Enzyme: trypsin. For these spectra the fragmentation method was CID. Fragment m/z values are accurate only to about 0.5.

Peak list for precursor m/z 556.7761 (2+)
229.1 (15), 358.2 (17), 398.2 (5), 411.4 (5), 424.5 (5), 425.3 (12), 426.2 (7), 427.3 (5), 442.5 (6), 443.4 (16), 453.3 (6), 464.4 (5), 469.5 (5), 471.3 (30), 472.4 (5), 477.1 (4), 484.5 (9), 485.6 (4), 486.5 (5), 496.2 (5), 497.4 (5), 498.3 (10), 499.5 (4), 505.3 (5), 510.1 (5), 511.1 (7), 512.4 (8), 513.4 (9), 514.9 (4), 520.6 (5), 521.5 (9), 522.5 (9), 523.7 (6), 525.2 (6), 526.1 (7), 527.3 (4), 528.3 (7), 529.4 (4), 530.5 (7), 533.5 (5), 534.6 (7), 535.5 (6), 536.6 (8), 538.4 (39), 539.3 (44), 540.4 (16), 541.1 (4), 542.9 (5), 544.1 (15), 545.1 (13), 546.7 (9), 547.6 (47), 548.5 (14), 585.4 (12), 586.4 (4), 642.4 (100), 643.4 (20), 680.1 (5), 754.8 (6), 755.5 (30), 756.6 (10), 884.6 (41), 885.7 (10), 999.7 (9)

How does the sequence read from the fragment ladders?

Precursor at m/z 556.7761 and 2+, hence neutral mass 1111.538 Da.

y series, reading in from the C-terminus, initial value water plus a proton (19.018):
y? 411.4: +392.4 = residues not identified by this step
y? 498.3: +86.9 = S
y? 585.4: +87.1 = S
y? 642.4: +57.0 = G
y? 755.5: +113.1 = L/I
y? 884.6: +129.1 = E
y? 999.7: +115.1 = D
Subtract the last y ion from the whole peptide (MH+): 112.8 = L/I

For the b series, read from the N-terminus and start from a proton (1.007):
b2 229.1: +228.1 = perhaps D + L/I, or E + V, or M + P, or N + N (order unknown)
b3 358.2: +129.1 = E
b4 471.3: +113.1 = L/I
b5 528.3: +57.0 = G

Result: LDELGSS[gap 392.4], incomplete where a mass is shown. L = Leu or Ile.

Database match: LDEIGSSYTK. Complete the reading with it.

392.4: YTK, 392.206 by calculation
Total: 1111.540 Da calculated, 1111.538 Da from the precursor.

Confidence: confident
Labelled peaks:
411.4  y_3
498.3  y_4
585.4  y_5
642.4  y_6
755.5  y_7
884.6  y_8
999.7  y_9
229.1  b_2
358.2  b_3
471.3  b_4
528.3  b_5
453.3  b_4-H2O
443.4  a_4
547.6  p-H2O 2+
472.4  b_4 isotope
499.5  y_4 isotope
586.4  y_5 isotope
643.4  y_6 isotope
756.6  y_7 isotope
885.7  y_8 isotope